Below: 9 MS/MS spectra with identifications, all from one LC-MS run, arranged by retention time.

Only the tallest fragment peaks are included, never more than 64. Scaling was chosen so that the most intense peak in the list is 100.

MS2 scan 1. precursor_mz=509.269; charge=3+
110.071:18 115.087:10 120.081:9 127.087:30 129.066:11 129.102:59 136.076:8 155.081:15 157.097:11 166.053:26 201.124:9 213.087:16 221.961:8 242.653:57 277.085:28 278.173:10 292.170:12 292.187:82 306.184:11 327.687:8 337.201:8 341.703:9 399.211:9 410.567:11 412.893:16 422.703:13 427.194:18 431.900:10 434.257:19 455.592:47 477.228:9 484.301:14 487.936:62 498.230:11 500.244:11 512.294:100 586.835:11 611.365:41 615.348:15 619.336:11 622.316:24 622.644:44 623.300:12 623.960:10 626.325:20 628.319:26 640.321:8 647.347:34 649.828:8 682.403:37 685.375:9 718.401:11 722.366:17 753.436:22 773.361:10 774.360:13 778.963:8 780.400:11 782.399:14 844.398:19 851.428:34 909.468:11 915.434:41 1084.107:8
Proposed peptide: GARNIVAAM(ox)KAHGVD, 99%
Chemical formula: C63H108N22O20S | Theoretical neutral mass: 1524.7831 Da | Precursor neutral mass: 1524.785 Da
Marked peaks: 110.071 = immonium H; 129.066 = b2; 306.184 = b6^2; 337.201 = internal-KAH; 341.703 = b7^2; 399.211 = b4; 422.703 = y8^2; 427.194 = y4; 484.301 = a5; 487.936 = parent-CH4SO^3; 498.230 = y5; 512.294 = b5; 611.365 = b6; 626.325 = y6; 647.347 = b13^2; 682.403 = b7; 753.436 = b8; 773.361 = y7; 780.400 = y8-CH4SO; 844.398 = y8; 915.434 = y9

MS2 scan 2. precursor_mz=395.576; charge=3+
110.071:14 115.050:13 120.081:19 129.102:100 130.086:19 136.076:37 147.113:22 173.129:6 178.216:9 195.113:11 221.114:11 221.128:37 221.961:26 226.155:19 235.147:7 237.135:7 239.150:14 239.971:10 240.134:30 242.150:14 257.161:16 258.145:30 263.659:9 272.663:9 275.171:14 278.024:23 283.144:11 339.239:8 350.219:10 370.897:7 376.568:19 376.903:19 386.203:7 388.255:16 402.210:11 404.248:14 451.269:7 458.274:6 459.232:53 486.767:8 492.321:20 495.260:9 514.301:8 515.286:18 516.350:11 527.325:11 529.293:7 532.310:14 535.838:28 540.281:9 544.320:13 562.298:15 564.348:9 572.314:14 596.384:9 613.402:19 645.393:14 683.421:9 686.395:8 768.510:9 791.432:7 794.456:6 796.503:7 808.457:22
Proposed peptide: GGSTRIPKIQK, 99%
Chemical formula: C51H93N17O15 | Theoretical neutral mass: 1183.7037 Da | Precursor neutral mass: 1183.706 Da
Marked peaks: 115.050 = b2; 129.102 = y1-H2O; 130.086 = y1-NH3; 147.113 = y1; 221.114 = b5-H2O^2; 257.161 = y2-H2O; 258.145 = y2-NH3; 275.171 = y2; 339.239 = internal-IPK; 376.568 = y10^3; 376.903 = y10^3 isotope; 388.255 = y3; 402.210 = internal-GSTR; 458.274 = internal-STRI; 459.232 = b5; 492.321 = y8^2; 516.350 = y4; 527.325 = y9-NH3^2; 535.838 = y9^2; 544.320 = a6; 564.348 = y10^2; 572.314 = b6; 613.402 = y5

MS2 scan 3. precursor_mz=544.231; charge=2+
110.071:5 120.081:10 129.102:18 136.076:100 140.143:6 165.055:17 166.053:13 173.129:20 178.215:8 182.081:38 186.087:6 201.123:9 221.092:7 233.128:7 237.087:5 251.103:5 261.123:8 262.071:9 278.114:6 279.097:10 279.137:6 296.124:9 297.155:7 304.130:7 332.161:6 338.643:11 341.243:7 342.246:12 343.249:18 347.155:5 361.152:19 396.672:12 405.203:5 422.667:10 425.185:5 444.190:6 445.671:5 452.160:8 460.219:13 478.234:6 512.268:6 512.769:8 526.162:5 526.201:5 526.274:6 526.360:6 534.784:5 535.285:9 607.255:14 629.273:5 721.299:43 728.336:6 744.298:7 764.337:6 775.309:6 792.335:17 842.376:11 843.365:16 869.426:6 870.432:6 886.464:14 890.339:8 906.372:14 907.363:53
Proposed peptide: YPAQM(ox)NANY, 90%; or PYAQM(ox)NANY, 10%
The peaks leave doubt about the order of one residue pair.
Chemical formula: C47H66N12O16S | Theoretical neutral mass: 1086.4440 Da | Precursor neutral mass: 1086.447 Da
Marked peaks for the first candidate: 136.076 = immonium Y; 182.081 = y1; 186.087 = internal-NA; 233.128 = a2; 261.123 = b2; 278.114 = y2-H2O; 279.097 = y2-NH3; 296.124 = y2; 297.155 = internal-PAQ; 332.161 = b3; 444.190 = internal-PAQM(ox); 460.219 = b4; 607.255 = b5; 629.273 = internal-PAQM(ox)NA; 721.299 = b6; 728.336 = b7-CH4SO; 764.337 = a7; 775.309 = b7-NH3; 792.335 = b7; 842.376 = b8-CH4SO; 906.372 = b8; 907.363 = y8-NH3

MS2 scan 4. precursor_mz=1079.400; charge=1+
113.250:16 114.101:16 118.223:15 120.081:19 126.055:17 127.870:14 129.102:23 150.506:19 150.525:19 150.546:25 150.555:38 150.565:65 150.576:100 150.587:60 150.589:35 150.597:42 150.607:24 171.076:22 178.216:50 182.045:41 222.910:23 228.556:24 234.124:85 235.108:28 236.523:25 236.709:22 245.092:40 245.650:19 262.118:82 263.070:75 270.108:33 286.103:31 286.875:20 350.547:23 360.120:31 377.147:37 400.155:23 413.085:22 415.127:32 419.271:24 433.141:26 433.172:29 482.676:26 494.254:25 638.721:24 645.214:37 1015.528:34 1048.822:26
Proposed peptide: NFDSTDM(ox)SF, 90%
Chemical formula: C45H62N10O19S | Theoretical neutral mass: 1078.3913 Da | Precursor neutral mass: 1078.393 Da
Marked peaks: 120.081 = immonium F; 234.124 = a2; 235.108 = y2-H2O; 262.118 = b2; 377.147 = b3; 400.155 = y3

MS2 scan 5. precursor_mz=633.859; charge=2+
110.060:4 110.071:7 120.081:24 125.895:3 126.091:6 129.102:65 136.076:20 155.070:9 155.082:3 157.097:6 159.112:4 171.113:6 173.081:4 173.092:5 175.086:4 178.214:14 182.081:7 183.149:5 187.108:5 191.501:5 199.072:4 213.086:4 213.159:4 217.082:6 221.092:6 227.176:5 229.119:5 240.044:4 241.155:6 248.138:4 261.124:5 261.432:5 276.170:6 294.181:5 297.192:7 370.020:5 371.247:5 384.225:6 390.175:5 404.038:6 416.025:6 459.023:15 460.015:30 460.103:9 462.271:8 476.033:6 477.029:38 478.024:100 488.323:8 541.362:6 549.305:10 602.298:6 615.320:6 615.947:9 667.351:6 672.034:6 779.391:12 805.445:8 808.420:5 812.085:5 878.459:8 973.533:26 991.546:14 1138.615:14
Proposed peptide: KFLVTESPAKF, 99%
Chemical formula: C61H95N13O16 | Theoretical neutral mass: 1265.7020 Da | Precursor neutral mass: 1265.703 Da
Marked peaks: 120.081 = immonium F; 276.170 = b2; 294.181 = y2; 297.192 = internal-PAK; 371.247 = b3-H2O; 384.225 = internal-SPAK; 462.271 = y4; 488.323 = b4; 549.305 = y5; 779.391 = y7; 805.445 = b7; 878.459 = y8; 973.533 = b9; 991.546 = y9; 1138.615 = y10

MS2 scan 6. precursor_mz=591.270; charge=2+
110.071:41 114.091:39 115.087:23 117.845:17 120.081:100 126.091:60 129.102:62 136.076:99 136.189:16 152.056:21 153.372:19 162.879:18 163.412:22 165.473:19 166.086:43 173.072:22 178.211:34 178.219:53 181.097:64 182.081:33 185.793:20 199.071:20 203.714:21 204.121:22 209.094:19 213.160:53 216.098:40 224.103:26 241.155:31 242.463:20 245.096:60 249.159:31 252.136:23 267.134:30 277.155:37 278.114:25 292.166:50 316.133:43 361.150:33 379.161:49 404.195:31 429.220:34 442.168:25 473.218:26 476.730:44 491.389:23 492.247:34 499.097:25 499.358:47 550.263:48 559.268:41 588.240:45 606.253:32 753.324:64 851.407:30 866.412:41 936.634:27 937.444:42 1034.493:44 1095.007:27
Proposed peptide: M(ox)PALFSDHTF, 99%
Chemical formula: C54H76N12O16S | Theoretical neutral mass: 1180.5223 Da | Precursor neutral mass: 1180.525 Da
Marked peaks: 110.071 = immonium H; 120.081 = immonium F; 166.086 = y1; 181.097 = b2-CH4SO; 245.096 = b2; 252.136 = b3-CH4SO; 267.134 = y2; 316.133 = b3; 404.195 = y3; 429.220 = b4; 559.268 = parent-CH4SO^2; 588.240 = y5-H2O; 606.253 = y5; 753.324 = y6; 851.407 = b8-CH4SO; 866.412 = y7; 937.444 = y8; 1034.493 = y9

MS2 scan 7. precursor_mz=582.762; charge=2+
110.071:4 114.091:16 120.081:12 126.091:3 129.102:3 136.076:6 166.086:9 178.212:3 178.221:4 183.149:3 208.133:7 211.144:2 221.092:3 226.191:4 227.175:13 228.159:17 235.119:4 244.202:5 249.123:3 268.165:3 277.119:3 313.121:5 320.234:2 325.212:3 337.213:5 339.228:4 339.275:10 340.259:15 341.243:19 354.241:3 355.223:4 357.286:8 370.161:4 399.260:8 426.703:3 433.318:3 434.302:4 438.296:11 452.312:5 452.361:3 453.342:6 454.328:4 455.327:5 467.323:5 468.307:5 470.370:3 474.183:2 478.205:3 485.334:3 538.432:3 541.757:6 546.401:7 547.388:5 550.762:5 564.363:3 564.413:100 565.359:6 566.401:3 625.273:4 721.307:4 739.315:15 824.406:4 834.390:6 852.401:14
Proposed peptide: HPENFNLM(ox)F, 99%
Chemical formula: C53H73N13O15S | Theoretical neutral mass: 1163.5070 Da | Precursor neutral mass: 1163.509 Da
Marked peaks: 110.071 = immonium H; 120.081 = immonium F; 166.086 = y1; 235.119 = b2; 249.123 = y2-CH4SO; 313.121 = y2; 370.161 = b6^2; 426.703 = b7^2; 478.205 = b4; 550.762 = parent-CH4SO^2; 625.273 = b5; 721.307 = b6-H2O; 739.315 = b6; 824.406 = a7; 834.390 = b7-H2O; 852.401 = b7

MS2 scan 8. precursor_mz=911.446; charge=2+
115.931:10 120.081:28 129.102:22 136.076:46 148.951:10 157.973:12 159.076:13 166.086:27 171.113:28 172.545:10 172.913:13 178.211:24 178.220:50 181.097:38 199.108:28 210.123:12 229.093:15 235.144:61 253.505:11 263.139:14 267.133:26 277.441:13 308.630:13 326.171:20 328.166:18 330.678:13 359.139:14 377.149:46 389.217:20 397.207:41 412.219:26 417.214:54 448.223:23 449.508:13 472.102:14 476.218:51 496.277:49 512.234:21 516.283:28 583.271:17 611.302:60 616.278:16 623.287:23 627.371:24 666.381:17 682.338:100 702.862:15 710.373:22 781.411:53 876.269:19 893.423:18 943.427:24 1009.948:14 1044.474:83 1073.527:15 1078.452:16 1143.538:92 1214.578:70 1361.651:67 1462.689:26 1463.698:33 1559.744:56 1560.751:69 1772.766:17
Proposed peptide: VYPTFAVTARGDGYGTF, 99%
Chemical formula: C85H120N20O25 | Theoretical neutral mass: 1820.8733 Da | Precursor neutral mass: 1820.877 Da
Marked peaks: 120.081 = immonium F; 136.076 = immonium Y; 166.086 = y1; 235.144 = a2; 263.139 = b2; 267.133 = y2; 417.214 = internal-PTFA; 516.283 = internal-PTFAV; 943.427 = y9; 1044.474 = y10; 1143.538 = y11; 1214.578 = y12; 1361.651 = y13; 1462.689 = y14; 1463.698 = y14 isotope; 1559.744 = y15; 1560.751 = y15 isotope

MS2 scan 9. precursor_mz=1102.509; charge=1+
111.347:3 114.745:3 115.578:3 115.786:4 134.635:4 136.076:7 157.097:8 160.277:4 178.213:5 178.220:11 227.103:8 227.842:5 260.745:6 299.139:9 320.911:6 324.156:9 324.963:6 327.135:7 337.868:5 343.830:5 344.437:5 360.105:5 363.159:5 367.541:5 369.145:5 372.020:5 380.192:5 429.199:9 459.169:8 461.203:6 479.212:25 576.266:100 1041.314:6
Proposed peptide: YYLSPPESF, 90%
Chemical formula: C54H71N9O16 | Theoretical neutral mass: 1101.5019 Da | Precursor neutral mass: 1101.502 Da
Marked peaks: 136.076 = immonium Y; 227.103 = internal-PE; 299.139 = a2; 324.156 = internal-PPE; 327.135 = b2; 461.203 = y4-H2O; 479.212 = y4; 576.266 = y5

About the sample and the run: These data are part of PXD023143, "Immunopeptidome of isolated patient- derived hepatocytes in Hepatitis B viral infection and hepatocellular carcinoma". Source organism: Homo sapiens. The peptides were analyzed without enzymatic digestion. Mass spectrometer: Orbitrap Fusion Lumos. Fragmentation method: HCD.